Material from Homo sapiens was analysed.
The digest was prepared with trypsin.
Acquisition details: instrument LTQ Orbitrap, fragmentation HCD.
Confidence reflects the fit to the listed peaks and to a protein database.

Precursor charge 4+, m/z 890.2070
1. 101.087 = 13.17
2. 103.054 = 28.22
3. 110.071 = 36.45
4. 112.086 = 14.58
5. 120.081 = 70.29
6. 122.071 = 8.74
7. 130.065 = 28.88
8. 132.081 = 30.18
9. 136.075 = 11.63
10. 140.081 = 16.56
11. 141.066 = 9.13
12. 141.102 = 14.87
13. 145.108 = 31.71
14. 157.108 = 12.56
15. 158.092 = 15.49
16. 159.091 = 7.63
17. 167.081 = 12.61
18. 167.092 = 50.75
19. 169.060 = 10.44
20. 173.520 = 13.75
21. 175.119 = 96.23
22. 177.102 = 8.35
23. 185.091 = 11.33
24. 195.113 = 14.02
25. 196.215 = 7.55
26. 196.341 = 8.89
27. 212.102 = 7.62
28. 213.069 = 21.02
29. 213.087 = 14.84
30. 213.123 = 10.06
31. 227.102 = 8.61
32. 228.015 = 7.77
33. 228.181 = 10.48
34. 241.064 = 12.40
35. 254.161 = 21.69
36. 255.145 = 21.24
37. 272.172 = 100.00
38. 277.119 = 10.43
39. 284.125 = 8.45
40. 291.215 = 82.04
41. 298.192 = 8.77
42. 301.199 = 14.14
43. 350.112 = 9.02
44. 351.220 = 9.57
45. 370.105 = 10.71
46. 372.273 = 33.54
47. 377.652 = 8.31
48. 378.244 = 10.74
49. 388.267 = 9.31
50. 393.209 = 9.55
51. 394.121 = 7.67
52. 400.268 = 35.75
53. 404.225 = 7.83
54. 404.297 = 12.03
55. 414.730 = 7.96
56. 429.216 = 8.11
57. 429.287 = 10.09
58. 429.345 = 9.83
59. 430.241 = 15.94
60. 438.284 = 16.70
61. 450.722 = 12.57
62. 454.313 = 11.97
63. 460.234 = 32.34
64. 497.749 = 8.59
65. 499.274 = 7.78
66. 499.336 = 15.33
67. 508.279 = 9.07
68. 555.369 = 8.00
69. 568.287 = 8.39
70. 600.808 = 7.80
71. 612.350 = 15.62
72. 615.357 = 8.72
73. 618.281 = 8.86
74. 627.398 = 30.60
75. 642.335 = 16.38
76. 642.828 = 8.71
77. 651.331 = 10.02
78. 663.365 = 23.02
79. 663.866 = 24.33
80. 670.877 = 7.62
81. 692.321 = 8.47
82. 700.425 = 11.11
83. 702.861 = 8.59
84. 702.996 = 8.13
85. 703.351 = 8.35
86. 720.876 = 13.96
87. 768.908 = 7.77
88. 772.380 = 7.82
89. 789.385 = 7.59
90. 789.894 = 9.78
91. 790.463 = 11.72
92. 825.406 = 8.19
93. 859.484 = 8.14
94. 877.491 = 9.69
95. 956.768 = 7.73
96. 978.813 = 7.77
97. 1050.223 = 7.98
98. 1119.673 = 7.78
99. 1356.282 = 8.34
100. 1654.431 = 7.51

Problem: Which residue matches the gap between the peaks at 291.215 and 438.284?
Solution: Gap of 147.069 observed, consistent with residue mass 147.068 for phenylalanine (F).

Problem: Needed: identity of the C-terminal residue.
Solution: K, lysine.

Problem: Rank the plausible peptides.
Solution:
- (+144.10)-VGVVQYSHEGTFEAIQLDDERIDSLSSFK(+144.10) | 99%

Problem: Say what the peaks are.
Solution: 291.22: y1 +K(+144.10), 438.28: y2 +F, 612.35: y4 +SS, 663.37: y10 2+, 720.88: y11 2+ +D, 301.20: b2 +(+144.10)-VG, 400.27: b3 +V, 499.34: b4 +V, 627.40: b5 +Q, 790.46: b6 +Y, 877.49: b7 +S, 600.81: b10 2+ +HEG, 651.33: b11 2+ +T, 789.39: b13 2+ +FE, 859.48: b7-H2O, 642.34: b11-H2O 2+, 642.83: b11-NH3 2+, 372.27: a3, 110.07: H immonium, 112.09: R-NH3 immonium, 120.08: F immonium, 136.08: Y immonium, 145.11: intact tag, 663.87: y10 2+ isotope